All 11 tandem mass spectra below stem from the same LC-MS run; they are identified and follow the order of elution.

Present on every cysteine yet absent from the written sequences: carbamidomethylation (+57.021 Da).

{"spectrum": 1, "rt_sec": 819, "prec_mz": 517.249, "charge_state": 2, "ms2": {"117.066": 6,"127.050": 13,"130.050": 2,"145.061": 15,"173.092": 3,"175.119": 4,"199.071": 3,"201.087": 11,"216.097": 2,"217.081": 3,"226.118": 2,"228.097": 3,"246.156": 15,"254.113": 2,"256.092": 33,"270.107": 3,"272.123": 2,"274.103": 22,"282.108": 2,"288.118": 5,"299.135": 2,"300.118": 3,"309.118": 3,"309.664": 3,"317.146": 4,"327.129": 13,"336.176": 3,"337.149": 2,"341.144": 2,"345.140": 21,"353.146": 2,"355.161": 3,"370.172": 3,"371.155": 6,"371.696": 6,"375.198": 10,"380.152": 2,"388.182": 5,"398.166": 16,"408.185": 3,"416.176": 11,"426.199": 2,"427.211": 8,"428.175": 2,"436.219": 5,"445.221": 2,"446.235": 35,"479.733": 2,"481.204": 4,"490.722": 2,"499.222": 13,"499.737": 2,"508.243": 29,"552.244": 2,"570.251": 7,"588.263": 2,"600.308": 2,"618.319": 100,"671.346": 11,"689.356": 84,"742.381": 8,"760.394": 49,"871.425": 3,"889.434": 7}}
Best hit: GSEAATAAEAR
Certainty: 0.99
Fragment ions: y6 at 618.319, y7 at 689.356, y8 at 760.394, y4 at 446.235, b3-H2O at 256.092, precursor-H2O++ at 508.243, b3 at 274.103, b4 at 345.140, b5-H2O at 398.166, y2 at 246.156, b2 at 145.061, b2-H2O at 127.050, b4-H2O at 327.129, b5 at 416.176, EA internal at 201.087, y7-H2O at 671.346, y3 at 375.198, y8-H2O at 742.381, y9 at 889.434, b7-H2O at 570.251, y8-H2O++ at 371.696, a2 at 117.066, a5 at 388.182, SEA internal at 288.118, y9-H2O++ at 436.219, a4 at 317.146, y1 at 175.119, SE-H2O internal at 199.071, y7-H2O++ at 336.176, SEA-H2O internal at 270.107, y9-H2O at 871.425, AT internal at 173.092, SE internal at 217.081, y6++ at 309.664, y10-H2O++ at 479.733, b7 at 588.263, y9++ at 445.221, y6-H2O at 600.308, EAA internal at 272.123, EAA-H2O internal at 254.113

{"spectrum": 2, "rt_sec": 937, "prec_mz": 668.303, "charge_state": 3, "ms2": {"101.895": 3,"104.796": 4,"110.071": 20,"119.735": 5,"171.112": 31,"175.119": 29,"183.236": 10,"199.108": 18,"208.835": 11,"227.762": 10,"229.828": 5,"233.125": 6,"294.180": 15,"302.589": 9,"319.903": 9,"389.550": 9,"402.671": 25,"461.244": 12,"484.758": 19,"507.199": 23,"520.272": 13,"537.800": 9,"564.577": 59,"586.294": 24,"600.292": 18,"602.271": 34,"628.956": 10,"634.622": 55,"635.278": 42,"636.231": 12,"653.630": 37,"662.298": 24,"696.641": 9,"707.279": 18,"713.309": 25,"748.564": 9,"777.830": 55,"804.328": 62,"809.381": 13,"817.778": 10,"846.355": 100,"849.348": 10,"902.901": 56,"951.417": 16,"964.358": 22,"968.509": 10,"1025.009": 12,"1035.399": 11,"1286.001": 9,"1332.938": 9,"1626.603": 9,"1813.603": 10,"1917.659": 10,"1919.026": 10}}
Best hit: TPLHERPHACPAEGCDR
Certainty: 0.99
Fragment ions: y14++ at 846.355, y7 at 804.328, y14+++ at 564.577, y15++ at 902.901, y13++ at 777.830, y16+++ at 634.622, y15+++ at 602.271, a2 at 171.112, y1 at 175.119, y12++ at 713.309, y7++ at 402.671, precursor-H2O+++ at 662.298, y4 at 507.199, y8 at 964.358, imm H at 110.071, b8++ at 484.758, y6 at 707.279, b10++ at 600.292, b2 at 199.108, y16++ at 951.417, b3-H2O at 294.180, b9++ at 520.272, y5 at 636.231, y9 at 1035.399, b8 at 968.509

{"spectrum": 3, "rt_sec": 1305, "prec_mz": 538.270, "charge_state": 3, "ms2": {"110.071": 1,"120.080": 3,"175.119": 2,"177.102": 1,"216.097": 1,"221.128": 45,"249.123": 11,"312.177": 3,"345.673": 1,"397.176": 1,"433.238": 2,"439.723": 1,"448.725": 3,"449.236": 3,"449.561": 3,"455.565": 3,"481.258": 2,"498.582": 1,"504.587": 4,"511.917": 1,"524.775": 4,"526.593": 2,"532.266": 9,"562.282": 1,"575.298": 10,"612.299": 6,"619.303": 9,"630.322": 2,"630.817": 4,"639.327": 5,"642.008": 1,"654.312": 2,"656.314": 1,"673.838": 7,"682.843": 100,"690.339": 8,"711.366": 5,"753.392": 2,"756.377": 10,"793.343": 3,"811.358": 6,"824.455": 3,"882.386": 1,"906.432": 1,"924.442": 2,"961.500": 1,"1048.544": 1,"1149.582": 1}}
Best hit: TFSQTSHLVYHHR
Certainty: 0.99
Fragment ions: y11++ at 682.843, a2 at 221.128, b2 at 249.123, y12++ at 756.377, y9++ at 575.298, precursor-H2O+++ at 532.266, y11-H2O++ at 673.838, y4 at 612.299, y5 at 711.366, y10++ at 639.327, y8++ at 524.775, y10-NH3++ at 630.817, y12+++ at 504.587, y11+++ at 455.565, y3 at 449.236, y6 at 824.455, y2 at 312.177, imm F at 120.080, y7++ at 481.258, y10-H2O++ at 630.322, y1 at 175.119, SQ internal at 216.097, y8 at 1048.544, y9 at 1149.582, imm H at 110.071

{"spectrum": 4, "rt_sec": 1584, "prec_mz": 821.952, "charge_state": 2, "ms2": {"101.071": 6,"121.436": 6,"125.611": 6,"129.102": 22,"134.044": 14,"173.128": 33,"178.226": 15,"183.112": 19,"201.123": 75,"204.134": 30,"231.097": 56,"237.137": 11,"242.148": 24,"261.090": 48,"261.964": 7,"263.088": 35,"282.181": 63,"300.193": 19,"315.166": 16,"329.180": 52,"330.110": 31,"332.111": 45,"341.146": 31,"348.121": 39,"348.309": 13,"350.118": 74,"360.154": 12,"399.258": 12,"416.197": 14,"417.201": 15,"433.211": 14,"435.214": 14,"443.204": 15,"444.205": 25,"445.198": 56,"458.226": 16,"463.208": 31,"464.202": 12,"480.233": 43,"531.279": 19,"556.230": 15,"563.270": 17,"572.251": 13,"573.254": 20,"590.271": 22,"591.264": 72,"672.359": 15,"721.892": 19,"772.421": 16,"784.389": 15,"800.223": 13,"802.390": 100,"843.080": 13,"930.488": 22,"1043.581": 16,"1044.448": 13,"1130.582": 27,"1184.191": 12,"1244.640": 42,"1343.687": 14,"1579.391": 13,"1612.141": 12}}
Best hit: VTVVNSIKPSSPTEGK
Certainty: 0.99
Fragment ions: y8 at 802.390, b2 at 201.123, b3-H2O at 282.181, y12 at 1244.640, a2 at 173.128, y2 at 204.134, y1-H2O at 129.102, y9 at 930.488, y14++ at 721.892, b2-H2O at 183.112, b3 at 300.193, y5 at 531.279, y15++ at 772.421, y3-H2O at 315.166, y10 at 1043.581, y4-NH3 at 417.201, y8-H2O at 784.389, y13++ at 672.359, b4 at 399.258

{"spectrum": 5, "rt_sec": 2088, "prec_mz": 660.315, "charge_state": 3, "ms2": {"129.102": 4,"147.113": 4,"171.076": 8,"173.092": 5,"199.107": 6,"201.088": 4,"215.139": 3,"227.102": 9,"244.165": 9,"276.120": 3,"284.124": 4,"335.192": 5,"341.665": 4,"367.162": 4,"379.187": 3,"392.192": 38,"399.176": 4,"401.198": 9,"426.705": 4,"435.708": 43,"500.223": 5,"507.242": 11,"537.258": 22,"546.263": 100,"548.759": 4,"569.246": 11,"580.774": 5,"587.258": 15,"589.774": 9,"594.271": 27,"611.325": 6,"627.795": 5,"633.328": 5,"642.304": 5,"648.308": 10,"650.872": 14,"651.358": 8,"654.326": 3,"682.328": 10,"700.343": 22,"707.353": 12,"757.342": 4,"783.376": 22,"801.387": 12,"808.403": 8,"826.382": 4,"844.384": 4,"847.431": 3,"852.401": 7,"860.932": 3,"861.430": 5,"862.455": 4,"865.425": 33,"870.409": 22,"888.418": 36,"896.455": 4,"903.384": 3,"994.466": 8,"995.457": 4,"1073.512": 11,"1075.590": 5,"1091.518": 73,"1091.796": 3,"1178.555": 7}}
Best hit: HGGFTSLTSPEGTLSGDSTK
Certainty: 0.99
Fragment ions: y11++ at 546.263, y11 at 1091.518, b9-H2O++ at 435.708, b8-H2O++ at 392.192, b9 at 888.418, y9 at 865.425, y6 at 594.271, b9-H2O at 870.409, b7 at 700.343, b8-H2O at 783.376, y11-H2O++ at 537.258, b6 at 587.258, b8 at 801.387, y7 at 707.353, y11-H2O at 1073.512, b6-H2O at 569.246, y5 at 507.242, b7-H2O at 682.328, PE internal at 227.102, b8++ at 401.198, y12++ at 589.774, y10 at 994.466, y8 at 808.403, y12 at 1178.555, PE-CO internal at 199.107, y3 at 335.192, b13-H2O++ at 627.795, y12-H2O++ at 580.774, b5 at 500.223, PEG internal at 284.124, y1-H2O at 129.102, b7-H2O++ at 341.665, y1 at 147.113, b4 at 399.176, b11-H2O++ at 548.759, LT internal at 215.139

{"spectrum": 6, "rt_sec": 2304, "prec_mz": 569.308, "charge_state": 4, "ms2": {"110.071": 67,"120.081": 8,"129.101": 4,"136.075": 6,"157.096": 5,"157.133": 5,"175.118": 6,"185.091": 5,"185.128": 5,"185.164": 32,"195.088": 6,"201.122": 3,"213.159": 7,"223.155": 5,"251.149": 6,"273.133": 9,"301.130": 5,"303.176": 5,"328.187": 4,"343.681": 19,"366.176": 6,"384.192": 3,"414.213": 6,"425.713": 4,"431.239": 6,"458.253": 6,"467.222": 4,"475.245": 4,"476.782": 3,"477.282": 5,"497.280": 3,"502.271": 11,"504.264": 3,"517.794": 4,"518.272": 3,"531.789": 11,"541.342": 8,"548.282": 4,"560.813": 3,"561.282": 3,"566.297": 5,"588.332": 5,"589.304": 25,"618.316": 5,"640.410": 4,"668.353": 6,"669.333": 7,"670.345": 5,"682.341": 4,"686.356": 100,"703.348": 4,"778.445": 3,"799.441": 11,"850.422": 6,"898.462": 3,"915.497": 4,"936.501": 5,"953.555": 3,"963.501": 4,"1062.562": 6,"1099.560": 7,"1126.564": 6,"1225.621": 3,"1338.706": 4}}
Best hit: LVDLHTVHFIYHLPSAQAGR
Certainty: 0.99
Fragment ions: y7 at 686.356, imm H at 110.071, a2 at 185.164, y6 at 589.304, y7++ at 343.681, y8 at 799.441, y5 at 502.271, b9++ at 531.789, YH-CO internal at 273.133, imm F at 120.081, y10 at 1099.560, b2 at 213.159, y7-NH3 at 669.333, y4 at 431.239, LH internal at 251.149, imm Y at 136.075, y4-NH3 at 414.213, b8++ at 458.253, b9 at 1062.562, y1 at 175.118, y7-H2O at 668.353, DLH internal at 366.176, YH internal at 301.130, y9 at 936.501, PS-CO internal at 157.096, PS internal at 185.091, b10++ at 588.332, y3 at 303.176, y15+++ at 566.297, LH-CO internal at 223.155, b3 at 328.187, b8 at 915.497, b11 at 1338.706, DLHT internal at 467.222, TV internal at 201.122, HFIY internal at 561.282, b7 at 778.445

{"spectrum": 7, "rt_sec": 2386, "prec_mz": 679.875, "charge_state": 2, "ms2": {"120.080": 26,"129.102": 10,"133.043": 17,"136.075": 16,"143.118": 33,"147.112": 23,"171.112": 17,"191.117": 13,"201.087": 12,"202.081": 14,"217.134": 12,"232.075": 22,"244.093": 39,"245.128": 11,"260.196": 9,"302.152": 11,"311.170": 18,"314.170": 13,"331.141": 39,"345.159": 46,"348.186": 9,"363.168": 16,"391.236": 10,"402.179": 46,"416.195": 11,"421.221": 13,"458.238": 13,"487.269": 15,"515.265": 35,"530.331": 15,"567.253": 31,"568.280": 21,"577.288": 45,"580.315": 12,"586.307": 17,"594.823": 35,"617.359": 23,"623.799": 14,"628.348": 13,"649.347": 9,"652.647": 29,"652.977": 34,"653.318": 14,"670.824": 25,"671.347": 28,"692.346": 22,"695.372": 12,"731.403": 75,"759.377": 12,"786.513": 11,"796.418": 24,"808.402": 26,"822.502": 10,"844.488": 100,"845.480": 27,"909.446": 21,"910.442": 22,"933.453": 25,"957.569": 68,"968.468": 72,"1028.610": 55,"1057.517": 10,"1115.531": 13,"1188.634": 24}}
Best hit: AVCALLNSGGGVIK
Certainty: 0.99
Fragment ions: y9 at 844.488, y8 at 731.403, y10 at 957.569, y11 at 1028.610, b4 at 402.179, CAL internal at 345.159, b3 at 331.141, y12++ at 594.823, b5 at 515.265, a2 at 143.118, y12 at 1188.634, y1 at 147.112, y7 at 617.359, CA internal at 232.075, b2 at 171.112, y12-NH3++ at 586.307, imm C(cam) at 133.043, y6 at 530.331, a5 at 487.269, NS internal at 202.081, b6 at 628.348, y1-H2O at 129.102, y2 at 260.196

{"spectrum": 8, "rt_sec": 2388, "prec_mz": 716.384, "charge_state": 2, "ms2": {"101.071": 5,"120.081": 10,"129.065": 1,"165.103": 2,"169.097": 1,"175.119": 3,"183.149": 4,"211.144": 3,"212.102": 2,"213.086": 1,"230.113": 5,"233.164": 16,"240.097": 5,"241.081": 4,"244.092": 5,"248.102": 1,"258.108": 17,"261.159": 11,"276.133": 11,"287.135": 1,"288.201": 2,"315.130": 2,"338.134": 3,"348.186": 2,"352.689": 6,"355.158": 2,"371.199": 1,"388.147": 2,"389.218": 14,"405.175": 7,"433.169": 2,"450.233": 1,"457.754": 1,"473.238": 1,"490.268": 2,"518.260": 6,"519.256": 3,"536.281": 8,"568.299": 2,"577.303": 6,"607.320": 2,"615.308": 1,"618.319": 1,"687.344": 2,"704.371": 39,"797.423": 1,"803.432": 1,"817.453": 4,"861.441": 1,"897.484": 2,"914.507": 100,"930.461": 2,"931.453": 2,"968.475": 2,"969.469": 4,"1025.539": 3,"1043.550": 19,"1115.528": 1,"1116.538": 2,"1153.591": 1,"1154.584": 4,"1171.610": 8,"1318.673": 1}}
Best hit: IFQEPLPAPTYR
Certainty: 0.99
Fragment ions: y8 at 914.507, y6 at 704.371, y9 at 1043.550, QE internal at 258.108, a2 at 233.164, b3 at 389.218, b2 at 261.159, FQ internal at 276.133, imm F at 120.081, y10 at 1171.610, y4 at 536.281, FQE internal at 405.175, y6++ at 352.689, y10-H2O++ at 577.303, b4 at 518.260, QE-CO internal at 230.113, imm Q at 101.071, QE-H2O internal at 240.097, PL-CO internal at 183.149, y10-NH3 at 1154.584, y7 at 817.453, PL internal at 211.144, y4-NH3 at 519.256, y9-H2O at 1025.539, y1 at 175.119, a4 at 490.268, y5 at 607.320, y6-NH3 at 687.344, QEP internal at 355.158, y8-NH3 at 897.484, b5 at 615.308, y8++ at 457.754, y10-H2O at 1153.591, PA internal at 169.097, y11 at 1318.673

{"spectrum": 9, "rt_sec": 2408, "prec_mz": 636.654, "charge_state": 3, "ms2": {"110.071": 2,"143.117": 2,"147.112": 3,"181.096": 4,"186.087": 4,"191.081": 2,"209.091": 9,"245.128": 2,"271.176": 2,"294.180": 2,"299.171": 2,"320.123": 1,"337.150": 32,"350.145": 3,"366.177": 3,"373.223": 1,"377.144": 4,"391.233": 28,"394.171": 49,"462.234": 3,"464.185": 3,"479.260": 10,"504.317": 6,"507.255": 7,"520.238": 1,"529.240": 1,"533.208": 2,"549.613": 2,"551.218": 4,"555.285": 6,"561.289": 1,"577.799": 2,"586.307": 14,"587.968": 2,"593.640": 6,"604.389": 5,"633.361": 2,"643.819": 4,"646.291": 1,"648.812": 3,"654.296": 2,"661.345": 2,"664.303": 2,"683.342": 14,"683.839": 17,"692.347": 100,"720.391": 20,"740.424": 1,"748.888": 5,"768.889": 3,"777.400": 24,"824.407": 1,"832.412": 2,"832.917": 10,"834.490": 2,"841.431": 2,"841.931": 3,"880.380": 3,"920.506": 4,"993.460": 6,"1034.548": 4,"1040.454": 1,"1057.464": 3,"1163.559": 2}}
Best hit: EPQGLPDHNSISEIPFK
Certainty: 0.99
Fragment ions: y12++ at 692.347, b4-H2O at 394.171, b3-H2O at 337.150, y3 at 391.233, y14++ at 777.400, y6 at 720.391, y12-NH3++ at 683.839, y10++ at 586.307, y12-H2O++ at 683.342, y15-NH3++ at 832.917, b2-H2O at 209.091, b5-H2O at 507.255, y4 at 504.317, y16+++ at 593.640, y13++ at 748.888, y8 at 920.506, PDHNS internal at 551.218, y9 at 1034.548, QG internal at 186.087, y11++ at 643.819, b10-H2O at 1057.464, y1 at 147.112, PDHN internal at 464.185, y15++ isotope at 841.931, PDH internal at 350.145, y14-NH3++ at 768.889, y15++ at 841.431, PF internal at 245.128, y5 at 633.361, PDHNSI internal at 664.303, y2 at 294.180, imm H at 110.071, QGL internal at 299.171, y10-NH3++ at 577.799, y3-H2O at 373.223, b10-H2O++ at 529.240, y15+++ at 561.289

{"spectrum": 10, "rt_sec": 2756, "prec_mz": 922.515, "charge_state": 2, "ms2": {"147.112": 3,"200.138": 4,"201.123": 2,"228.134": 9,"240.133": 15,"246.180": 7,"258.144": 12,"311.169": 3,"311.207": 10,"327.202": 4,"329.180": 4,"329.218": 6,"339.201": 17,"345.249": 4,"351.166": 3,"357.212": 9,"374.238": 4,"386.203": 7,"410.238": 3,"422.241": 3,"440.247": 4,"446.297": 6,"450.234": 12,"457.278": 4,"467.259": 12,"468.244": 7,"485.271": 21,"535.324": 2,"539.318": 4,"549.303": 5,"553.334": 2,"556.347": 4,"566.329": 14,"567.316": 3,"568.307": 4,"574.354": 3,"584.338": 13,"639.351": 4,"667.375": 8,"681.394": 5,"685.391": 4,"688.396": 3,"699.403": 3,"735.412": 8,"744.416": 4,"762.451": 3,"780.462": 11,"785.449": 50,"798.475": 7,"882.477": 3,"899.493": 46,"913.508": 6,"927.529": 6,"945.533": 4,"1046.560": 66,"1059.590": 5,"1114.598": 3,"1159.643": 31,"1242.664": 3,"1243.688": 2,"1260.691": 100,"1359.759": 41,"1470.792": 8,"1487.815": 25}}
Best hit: VGTVQVTLFNPNQTVVK
Certainty: 0.99
Fragment ions: y11 at 1260.691, y9 at 1046.560, y7 at 785.449, y8 at 899.493, y12 at 1359.759, y10 at 1159.643, y13 at 1487.815, b5 at 485.271, b4-H2O at 339.201, b3-H2O at 240.133, b6-H2O at 566.329, b6 at 584.338, b3 at 258.144, b5-H2O at 467.259, b8-H2O at 780.462, b4 at 357.212, VQ internal at 228.134, b7-H2O at 667.375, y13-H2O++ at 735.412, y13-NH3 at 1470.792, y2 at 246.180, GTVQ internal at 386.203, b5-NH3 at 468.244, b8 at 798.475, a4 at 329.218, precursor-H2O++ at 913.508, y4 at 446.297, b9-H2O at 927.529, TVQ internal at 329.180, b9 at 945.533, b7 at 685.391, y5-H2O at 556.347, VQV internal at 327.202, y13++ at 744.416, VQ-CO internal at 200.138, a5 at 457.278, y3 at 345.249, y1 at 147.112, y6 at 688.396, TVQ-H2O internal at 311.169, y5 at 574.354, b6-NH3 at 567.316, TV internal at 201.123

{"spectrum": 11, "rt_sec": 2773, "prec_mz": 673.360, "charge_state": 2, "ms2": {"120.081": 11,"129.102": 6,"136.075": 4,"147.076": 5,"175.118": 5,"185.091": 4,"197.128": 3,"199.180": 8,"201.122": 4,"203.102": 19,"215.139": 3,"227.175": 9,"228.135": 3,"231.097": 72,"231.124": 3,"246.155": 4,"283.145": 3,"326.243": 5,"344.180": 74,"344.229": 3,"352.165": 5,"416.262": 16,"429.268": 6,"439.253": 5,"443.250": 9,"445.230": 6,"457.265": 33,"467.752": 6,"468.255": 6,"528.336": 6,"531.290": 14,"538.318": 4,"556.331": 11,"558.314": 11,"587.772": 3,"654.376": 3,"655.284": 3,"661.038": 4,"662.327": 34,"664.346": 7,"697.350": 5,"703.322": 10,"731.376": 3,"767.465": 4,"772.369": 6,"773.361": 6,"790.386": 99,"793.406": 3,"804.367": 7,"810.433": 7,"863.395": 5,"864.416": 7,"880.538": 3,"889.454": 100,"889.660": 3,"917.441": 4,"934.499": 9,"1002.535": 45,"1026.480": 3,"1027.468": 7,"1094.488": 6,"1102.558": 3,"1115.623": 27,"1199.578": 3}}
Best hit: TELLVQMDGLAR
Certainty: 0.99
Fragment ions: y8 at 889.454, y7 at 790.386, b3 at 344.180, b2 at 231.097, y9 at 1002.535, y6 at 662.327, b4 at 457.265, y10 at 1115.623, a2 at 203.102, y4 at 416.262, y5 at 531.290, y10++ at 558.314, b5 at 556.331, LL internal at 227.175, LL-CO internal at 199.180, y7-NH3 at 773.361, y8++ at 445.230, y7-H2O at 772.369, a5 at 528.336, a4 at 429.268, b4-H2O at 439.253, y1 at 175.118, LLV internal at 326.243, b5-H2O at 538.318, y2 at 246.155, VQ internal at 228.135

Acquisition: Sample details: run type: standard. For these spectra the fragmentation method was HCD. Source: synthetic peptides.